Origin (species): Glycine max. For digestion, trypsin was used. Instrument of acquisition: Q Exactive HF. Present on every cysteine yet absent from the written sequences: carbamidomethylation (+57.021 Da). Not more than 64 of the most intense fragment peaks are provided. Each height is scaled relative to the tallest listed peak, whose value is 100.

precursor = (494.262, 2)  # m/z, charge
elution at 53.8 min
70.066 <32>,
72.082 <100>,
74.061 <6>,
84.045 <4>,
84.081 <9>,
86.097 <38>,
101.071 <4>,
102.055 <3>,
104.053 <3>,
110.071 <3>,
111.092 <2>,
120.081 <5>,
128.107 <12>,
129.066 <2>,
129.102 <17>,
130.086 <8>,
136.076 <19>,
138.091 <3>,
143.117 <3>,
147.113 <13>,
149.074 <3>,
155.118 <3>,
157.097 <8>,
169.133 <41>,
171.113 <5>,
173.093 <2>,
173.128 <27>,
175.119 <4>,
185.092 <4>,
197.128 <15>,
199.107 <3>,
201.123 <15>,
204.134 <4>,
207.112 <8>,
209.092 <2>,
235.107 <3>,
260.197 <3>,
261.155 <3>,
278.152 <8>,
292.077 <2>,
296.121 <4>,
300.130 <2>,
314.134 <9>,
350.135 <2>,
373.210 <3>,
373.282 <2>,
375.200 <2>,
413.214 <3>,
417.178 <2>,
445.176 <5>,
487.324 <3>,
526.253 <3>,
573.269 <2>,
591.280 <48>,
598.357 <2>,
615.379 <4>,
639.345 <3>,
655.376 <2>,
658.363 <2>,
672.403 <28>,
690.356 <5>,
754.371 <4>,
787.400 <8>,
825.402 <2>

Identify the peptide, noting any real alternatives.
VTPVPSEMK (prob. 0.99)

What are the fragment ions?
imm. V: 72.08
y5: 591.28
int. PV-CO: 169.13
imm. P: 70.07
a2: 173.13
y1-H2O: 129.10
int. PV: 197.13
b2: 201.12
y1: 147.11
int. PSE: 314.13
imm. K-NH3: 84.08
y2: 278.15
int. PS-CO: 157.10
y1-NH3: 130.09
y7: 787.40
imm. T: 74.06
int. PSEM: 445.18
int. TP-CO: 171.11
imm. E-H2O: 84.05
int. PS: 185.09
imm. M: 104.05
imm. E: 102.06
int. TP: 199.11
y5-H2O: 573.27

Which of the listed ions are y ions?
y1, y2, y5 and y7.